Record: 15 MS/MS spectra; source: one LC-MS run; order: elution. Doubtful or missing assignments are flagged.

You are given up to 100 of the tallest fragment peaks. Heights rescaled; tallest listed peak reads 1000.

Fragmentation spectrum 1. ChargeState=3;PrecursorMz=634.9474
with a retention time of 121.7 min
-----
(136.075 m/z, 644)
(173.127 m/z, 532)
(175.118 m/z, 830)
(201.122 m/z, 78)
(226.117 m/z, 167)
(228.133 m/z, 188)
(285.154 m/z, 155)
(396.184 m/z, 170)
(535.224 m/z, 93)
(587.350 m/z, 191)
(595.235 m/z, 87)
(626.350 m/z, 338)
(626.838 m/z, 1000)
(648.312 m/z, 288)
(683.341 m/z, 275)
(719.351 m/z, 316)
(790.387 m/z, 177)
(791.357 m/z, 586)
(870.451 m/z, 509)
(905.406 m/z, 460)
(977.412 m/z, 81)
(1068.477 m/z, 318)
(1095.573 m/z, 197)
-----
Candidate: DGSNFEFKGEPVMDSDK with an M+1 precursor, probability 0.60
Labelled peaks: 396.18 -> y7++, 595.24 -> y5, 791.36 -> y7, 977.41 -> y9

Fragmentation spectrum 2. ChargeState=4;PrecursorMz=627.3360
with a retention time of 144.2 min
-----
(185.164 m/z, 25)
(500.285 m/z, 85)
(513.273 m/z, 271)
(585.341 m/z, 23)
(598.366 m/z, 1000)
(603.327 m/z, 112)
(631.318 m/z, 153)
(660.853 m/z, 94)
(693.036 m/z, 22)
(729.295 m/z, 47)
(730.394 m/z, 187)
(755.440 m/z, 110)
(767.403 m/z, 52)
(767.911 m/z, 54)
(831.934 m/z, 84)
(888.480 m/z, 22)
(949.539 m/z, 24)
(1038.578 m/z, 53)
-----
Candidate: SGKQVMVLENVSFHHADGPLLVK with an M+1 precursor, probability 0.90
Molecular formula: C112H181N31O32S | Explained intensity: 36% | Backbone bonds with an ion: 7 of 22 | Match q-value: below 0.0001 | Protein: ATP-binding protein Uup (uup, Q88L06) | Position in protein: 312-334 | Order not shown by the fragments: S1-V5, N10-V11, S12-H14, H15-K23
Labelled peaks: 500.29 -> b5, 603.33 -> a6, 631.32 -> b6, 660.85 -> y12++, 730.39 -> b7, 767.40 -> y14++, 767.91 -> y14++ isotope, 831.93 -> y15++, 888.48 -> y16++, 949.54 -> y9

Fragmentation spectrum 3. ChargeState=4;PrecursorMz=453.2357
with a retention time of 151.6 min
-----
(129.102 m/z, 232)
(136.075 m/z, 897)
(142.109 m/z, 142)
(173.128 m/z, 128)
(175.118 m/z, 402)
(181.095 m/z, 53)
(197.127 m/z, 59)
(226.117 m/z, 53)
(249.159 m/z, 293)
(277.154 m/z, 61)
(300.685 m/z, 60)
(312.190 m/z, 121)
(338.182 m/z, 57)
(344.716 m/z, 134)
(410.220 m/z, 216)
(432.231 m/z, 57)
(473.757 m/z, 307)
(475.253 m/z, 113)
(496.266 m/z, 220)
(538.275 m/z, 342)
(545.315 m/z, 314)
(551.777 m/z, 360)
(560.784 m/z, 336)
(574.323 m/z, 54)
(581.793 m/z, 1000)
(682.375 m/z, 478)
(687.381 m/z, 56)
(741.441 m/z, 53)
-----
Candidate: YLAGELSEEEFRPLR with an M+1 precursor, probability 0.90
Molecular formula: C81H125N21O26 | Explained intensity: 52% | Backbone bonds with an ion: 6 of 14 | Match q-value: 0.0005 | Protein: Sulphite reductase hemoprotein, beta subunit (cysI, Q88KB9) | Position in protein: 26-40 | Order not shown by the fragments: Y1-L2, A3-L6, F11-L14
Labelled peaks: 136.08 -> immonium Y, 175.12 -> y1, 249.16 -> a2, 277.15 -> b2, 344.72 -> y5++, 473.76 -> y7++, 538.28 -> y8++, 581.79 -> y9++

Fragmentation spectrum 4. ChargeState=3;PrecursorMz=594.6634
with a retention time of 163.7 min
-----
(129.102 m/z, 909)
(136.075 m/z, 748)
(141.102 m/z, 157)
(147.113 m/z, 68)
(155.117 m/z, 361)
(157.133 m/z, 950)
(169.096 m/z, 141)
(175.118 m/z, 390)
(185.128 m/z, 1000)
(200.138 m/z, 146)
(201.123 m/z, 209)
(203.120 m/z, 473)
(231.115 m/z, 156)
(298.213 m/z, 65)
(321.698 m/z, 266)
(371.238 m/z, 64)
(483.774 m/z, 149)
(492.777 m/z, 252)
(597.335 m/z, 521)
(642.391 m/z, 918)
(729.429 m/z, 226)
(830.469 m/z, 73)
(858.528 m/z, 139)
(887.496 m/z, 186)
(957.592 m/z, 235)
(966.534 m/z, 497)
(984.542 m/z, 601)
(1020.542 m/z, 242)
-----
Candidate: IAIASDLNPGTSPALSVR, probability 0.70; or IALASDLNPGTSPGLSLR, probability 0.20
The fragments do not clearly separate these candidates.
Labelled peaks under the best match: 141.10 -> PA-CO internal, 157.13 -> a2, 169.10 -> PA internal, 175.12 -> y1, 185.13 -> b2, 201.12 -> LS internal, 298.21 -> b3, 321.70 -> y6++, 483.77 -> y10-H2O++, 492.78 -> y10++, 597.34 -> y12-H2O++, 642.39 -> y6, 729.43 -> y7, 830.47 -> y8, 887.50 -> y9, 966.53 -> y10-H2O, 984.54 -> y10

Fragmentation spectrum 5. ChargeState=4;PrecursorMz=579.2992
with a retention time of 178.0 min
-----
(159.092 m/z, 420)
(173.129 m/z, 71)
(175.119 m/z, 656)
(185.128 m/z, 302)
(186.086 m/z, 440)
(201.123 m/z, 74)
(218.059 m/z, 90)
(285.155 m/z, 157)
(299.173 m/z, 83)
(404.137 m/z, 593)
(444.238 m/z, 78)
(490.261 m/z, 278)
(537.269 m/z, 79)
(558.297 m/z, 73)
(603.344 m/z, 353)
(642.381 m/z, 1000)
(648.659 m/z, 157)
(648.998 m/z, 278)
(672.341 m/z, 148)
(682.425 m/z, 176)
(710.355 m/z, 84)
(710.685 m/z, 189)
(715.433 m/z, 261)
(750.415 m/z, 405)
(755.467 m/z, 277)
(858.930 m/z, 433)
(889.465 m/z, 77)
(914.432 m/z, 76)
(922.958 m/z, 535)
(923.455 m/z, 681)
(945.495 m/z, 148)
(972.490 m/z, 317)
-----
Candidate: AINAVQMALRGDGEHFISLDR with an M+1 precursor, probability 0.99
Molecular formula: C99H161N31O31S | Explained intensity: 65% | Backbone bonds with an ion: 11 of 20 | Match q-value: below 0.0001 | Protein: L-serine dehydratase (tdcG-III, Q88I57) | Position in protein: 407-427 | Order not shown by the fragments: A1-I2, M7-D12, G13-E14, S18-D20
Labelled peaks: 173.13 -> IS-CO internal, 175.12 -> y1, 185.13 -> b2, 186.09 -> NA internal, 201.12 -> IS internal, 285.16 -> NAV internal, 299.17 -> b3, 444.24 -> y7++, 490.26 -> y4, 537.27 -> y9++, 603.34 -> y5, 648.66 -> y17+++, 649.00 -> y17+++ isotope, 672.34 -> y18+++, 710.36 -> y19+++, 710.69 -> y19+++ isotope, 750.42 -> y6, 858.93 -> y15++, 914.43 -> y16-NH3++, 922.96 -> y16++, 923.46 -> y16++ isotope, 972.49 -> y17++

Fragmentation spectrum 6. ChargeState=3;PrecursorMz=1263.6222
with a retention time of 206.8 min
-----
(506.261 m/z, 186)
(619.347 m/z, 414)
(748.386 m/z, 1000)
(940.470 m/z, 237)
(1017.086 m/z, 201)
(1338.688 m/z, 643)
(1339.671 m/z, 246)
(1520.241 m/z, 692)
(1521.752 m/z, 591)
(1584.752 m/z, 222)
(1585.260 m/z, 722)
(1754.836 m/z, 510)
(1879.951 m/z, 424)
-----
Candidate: YVDKIEPAEGETLADYLPEAMLPLKC(cam)DELAAHGK with an M+2 precursor, probability 0.60
Labelled peaks: 506.26 -> b4, 619.35 -> b5, 748.39 -> b6, 940.47 -> y17++, 1338.69 -> y12, 1520.24 -> y28++, 1584.75 -> y29++, 1585.26 -> y29++ isotope, 1879.95 -> y17

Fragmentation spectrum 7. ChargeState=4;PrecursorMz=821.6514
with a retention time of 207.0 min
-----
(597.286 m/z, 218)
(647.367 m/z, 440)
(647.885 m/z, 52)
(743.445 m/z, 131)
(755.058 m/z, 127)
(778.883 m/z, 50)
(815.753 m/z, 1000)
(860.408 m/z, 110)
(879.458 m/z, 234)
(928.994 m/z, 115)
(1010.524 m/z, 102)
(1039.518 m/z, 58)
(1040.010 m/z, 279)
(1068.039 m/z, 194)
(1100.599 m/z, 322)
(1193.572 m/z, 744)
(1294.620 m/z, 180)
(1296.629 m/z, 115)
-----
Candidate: SSYGVLRPFSSDPYYVAVTPDESFALDATK with an M+1 precursor, probability 0.60
Labelled peaks: 597.29 -> y11++, 778.88 -> b14++, 860.41 -> b15++, 1193.57 -> y11, 1294.62 -> y12, 1296.63 -> b12

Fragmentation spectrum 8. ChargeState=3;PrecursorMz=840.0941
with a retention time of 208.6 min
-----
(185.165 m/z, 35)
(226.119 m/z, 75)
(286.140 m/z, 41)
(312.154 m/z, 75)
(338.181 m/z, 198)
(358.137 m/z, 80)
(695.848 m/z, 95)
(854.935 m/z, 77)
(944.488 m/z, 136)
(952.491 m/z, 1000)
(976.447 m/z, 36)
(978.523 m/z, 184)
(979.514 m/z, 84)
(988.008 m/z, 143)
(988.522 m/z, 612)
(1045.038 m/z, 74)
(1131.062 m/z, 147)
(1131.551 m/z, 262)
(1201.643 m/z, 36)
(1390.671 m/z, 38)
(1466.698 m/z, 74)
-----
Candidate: AALGDNAPVDSWDLIFKEENIAK with an M+2 precursor, probability 0.30; or AALGDNAPVDSWDLIFKEENLAK with an M+2 precursor, probability 0.30
These differ only by I and L, which have the same mass.
Labelled peaks under the best match: 286.14 -> LGD internal, 312.15 -> PVD internal, 358.14 -> GDNA internal, 952.49 -> y16++, 978.52 -> y8, 988.01 -> y17++, 1045.04 -> y18++, 1131.06 -> y20++

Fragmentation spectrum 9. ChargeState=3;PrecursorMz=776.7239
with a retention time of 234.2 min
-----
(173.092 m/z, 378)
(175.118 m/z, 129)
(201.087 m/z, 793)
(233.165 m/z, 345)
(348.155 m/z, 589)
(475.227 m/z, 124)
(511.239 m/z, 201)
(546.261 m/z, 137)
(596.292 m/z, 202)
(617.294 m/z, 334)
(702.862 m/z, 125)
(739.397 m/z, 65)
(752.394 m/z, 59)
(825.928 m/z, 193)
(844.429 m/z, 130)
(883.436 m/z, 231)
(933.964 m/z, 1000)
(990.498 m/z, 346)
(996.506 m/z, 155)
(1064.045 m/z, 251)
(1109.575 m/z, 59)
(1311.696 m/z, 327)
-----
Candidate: AEFITDFVASHLDAAWLHQR with an M+1 precursor, probability 0.99
Molecular formula: C107H155N29O30 | Explained intensity: 71% | Backbone bonds with an ion: 11 of 19 | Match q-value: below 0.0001 | Protein: Phosphate acetyltransferase (pta, Q88PS4) | Position in protein: 341-360 | Order not shown by the fragments: A1-E2, A9-H11, D13-A15, W16-Q19
Labelled peaks: 173.09 -> a2, 175.12 -> y1, 201.09 -> b2, 348.16 -> b3, 702.86 -> y12++, 739.40 -> y5, 752.39 -> y13++, 825.93 -> y14++, 883.44 -> y15++, 933.96 -> y16++, 990.50 -> y17++, 996.51 -> y8, 1064.05 -> y18++, 1109.58 -> y9

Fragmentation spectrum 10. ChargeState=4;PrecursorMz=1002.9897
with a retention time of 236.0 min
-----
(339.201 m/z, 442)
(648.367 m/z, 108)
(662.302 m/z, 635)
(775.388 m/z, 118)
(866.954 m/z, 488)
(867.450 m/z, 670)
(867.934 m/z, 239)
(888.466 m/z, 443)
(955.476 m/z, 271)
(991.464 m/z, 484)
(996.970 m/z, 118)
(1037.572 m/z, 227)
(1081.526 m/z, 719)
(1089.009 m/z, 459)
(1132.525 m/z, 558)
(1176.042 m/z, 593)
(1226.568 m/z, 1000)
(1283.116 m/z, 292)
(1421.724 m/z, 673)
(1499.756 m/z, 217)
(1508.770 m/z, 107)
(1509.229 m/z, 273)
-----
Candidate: MIVDFGQAEPLQILTSSGQSGNPASAHYRDGLDAWFK with an M+2 precursor, probability 0.55
Labelled peaks: 339.20 -> PLQ internal, 991.46 -> b9, 1089.01 -> y20++, 1132.53 -> y21++, 1176.04 -> y22++, 1226.57 -> y23++, 1283.12 -> y24++, 1499.76 -> y28-H2O++, 1508.77 -> y28++

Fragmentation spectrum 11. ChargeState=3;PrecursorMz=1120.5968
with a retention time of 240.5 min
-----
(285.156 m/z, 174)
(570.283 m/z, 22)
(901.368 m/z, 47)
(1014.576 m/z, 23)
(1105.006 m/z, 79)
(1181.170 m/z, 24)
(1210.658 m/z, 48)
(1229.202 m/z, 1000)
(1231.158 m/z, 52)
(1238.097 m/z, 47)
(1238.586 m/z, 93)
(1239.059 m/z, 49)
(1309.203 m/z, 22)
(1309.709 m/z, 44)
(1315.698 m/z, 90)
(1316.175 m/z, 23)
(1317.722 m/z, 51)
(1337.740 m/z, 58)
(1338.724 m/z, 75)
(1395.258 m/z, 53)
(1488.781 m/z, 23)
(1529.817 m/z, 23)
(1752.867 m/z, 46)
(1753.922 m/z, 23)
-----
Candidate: GVQVDANGC(cam)PPEPVAVVEEVVVQKEEVIVIR with an M+2 precursor, probability 0.55
Labelled peaks: 285.16 -> b3, 570.28 -> b6, 901.37 -> b9, 1229.20 -> y22++, 1309.20 -> y23++, 1309.71 -> y23++ isotope, 1337.74 -> y24++

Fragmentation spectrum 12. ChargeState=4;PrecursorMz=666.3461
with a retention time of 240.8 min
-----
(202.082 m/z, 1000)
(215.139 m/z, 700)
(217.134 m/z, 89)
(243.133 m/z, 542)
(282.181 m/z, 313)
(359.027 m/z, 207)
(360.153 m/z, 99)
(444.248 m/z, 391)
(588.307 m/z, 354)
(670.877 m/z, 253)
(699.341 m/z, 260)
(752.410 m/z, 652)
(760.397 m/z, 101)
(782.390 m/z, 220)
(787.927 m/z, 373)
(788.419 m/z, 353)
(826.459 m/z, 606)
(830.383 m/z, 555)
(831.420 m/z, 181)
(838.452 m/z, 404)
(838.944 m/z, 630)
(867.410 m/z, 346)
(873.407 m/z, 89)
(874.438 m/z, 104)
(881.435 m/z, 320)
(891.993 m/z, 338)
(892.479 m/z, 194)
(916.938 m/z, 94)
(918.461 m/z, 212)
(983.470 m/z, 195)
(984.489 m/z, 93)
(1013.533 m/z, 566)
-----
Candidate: IEPFDEAALTAYLEAAGVKVEPAEK with an M+1 precursor, probability 0.90
Molecular formula: C121H189N27O40 | Explained intensity: 31% | Backbone bonds with an ion: 7 of 24 | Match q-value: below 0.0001 | Protein: Ring-cleaving dioxygenase (PP_2568, Q88JS9) | Position in protein: 84-108 | Order not shown by the fragments: I1-E2, P3-A8, L13-E21, P22-K25
Labelled peaks: 215.14 -> a2, 243.13 -> b2, 444.25 -> y4, 670.88 -> y13++, 752.41 -> y14++, 787.93 -> y15++, 838.45 -> y16++, 873.41 -> b8

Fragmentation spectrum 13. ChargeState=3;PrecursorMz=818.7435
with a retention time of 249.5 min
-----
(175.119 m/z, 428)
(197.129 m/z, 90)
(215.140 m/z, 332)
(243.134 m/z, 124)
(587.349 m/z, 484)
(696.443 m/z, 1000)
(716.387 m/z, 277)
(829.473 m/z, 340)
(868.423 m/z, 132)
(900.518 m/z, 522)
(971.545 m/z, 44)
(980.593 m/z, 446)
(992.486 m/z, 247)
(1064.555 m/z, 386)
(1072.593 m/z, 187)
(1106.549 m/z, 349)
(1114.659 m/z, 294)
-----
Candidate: SNGAYATASNQAMLTAALEGLIER with an M+2 precursor, probability 0.80; or SN(deam)GAYATASNQAMLTAALEGLIER with an M+1 precursor, probability 0.05
A deamidated peptide is hard to tell from a heavier isotope of the unmodified one.
Protein: Thiolase family protein (PP_0582, Q88QB2) | Position in protein: 20-43
Labelled peaks under the best match: 175.12 -> y1, 197.13 -> LT-H2O internal, 215.14 -> LT internal, 243.13 -> LE internal, 587.35 -> y5, 716.39 -> y6, 829.47 -> y7, 900.52 -> y8, 971.55 -> y9, 1072.59 -> y10

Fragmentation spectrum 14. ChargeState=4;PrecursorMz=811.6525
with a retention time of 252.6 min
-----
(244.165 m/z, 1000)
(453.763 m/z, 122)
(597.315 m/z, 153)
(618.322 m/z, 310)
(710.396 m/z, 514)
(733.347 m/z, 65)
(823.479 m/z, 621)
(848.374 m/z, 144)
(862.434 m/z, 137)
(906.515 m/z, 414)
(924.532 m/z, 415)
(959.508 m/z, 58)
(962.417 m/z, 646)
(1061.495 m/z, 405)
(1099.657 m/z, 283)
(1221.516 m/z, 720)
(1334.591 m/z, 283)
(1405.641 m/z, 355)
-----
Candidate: FAGHALLITIEEADNQLAIC(cam)VNDDGPGYPK with an M+2 precursor, probability 0.90
Molecular formula: C143H221N37O47S | Explained intensity: 95% | Backbone bonds with an ion: 14 of 29 | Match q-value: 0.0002 | Protein: histidine kinase (PP_0769, Q88PS9) | Position in protein: 140-169 | Order not shown by the fragments: F1-L6, I10-Q16, G25-Y28, P29-K30
Labelled peaks: 244.17 -> y2, 453.76 -> b9-H2O++, 597.32 -> b6, 618.32 -> y6, 710.40 -> b7, 733.35 -> y7, 823.48 -> b8, 848.37 -> y8, 862.43 -> b16++, 906.52 -> b9-H2O, 924.53 -> b9, 962.42 -> y9, 1061.50 -> y10, 1221.52 -> y11, 1334.59 -> y12, 1405.64 -> y13

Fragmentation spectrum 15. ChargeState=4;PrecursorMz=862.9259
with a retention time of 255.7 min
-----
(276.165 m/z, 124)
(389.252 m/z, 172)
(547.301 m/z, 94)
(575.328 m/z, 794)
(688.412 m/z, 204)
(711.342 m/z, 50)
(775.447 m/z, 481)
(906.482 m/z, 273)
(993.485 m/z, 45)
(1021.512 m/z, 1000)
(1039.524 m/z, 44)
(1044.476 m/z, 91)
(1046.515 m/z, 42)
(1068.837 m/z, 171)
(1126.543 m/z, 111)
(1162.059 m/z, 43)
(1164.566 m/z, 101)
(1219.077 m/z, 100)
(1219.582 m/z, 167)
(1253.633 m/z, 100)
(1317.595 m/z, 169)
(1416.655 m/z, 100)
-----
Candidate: TTGTYFQLVDYSQIRPDLNDVDMSLWLTR with an M+1 precursor, probability 0.45; or TTGTYFQLVDYSQIRPDLN(deam)DVDMSLWLTR, probability 0.40
A deamidated peptide is hard to tell from a heavier isotope of the unmodified one.
Protein: Methionine/glutamine aminotransferase (PP_0858, Q88PJ2) | Position in protein: 310-338
Labelled peaks under the best match: 276.17 -> y2, 389.25 -> y3, 575.33 -> y4, 688.41 -> y5, 775.45 -> y6, 906.48 -> y7, 993.49 -> b17++, 1021.51 -> y8, 1126.54 -> b10, 1164.57 -> b20++, 1219.08 -> y20++, 1219.58 -> y20++ isotope

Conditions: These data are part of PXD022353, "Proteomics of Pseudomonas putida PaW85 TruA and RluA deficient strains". The material is from Pseudomonas putida KT2440. Conditions of this sample: strain: PaW85 (KT2440 isogenic); material: whole cells; genotype: rluA deletion; medium: M9 glucose + casamino acids; time: mid-log phase. Protease for the digest: trypsin. The measurements were made on LTQ Orbitrap XL.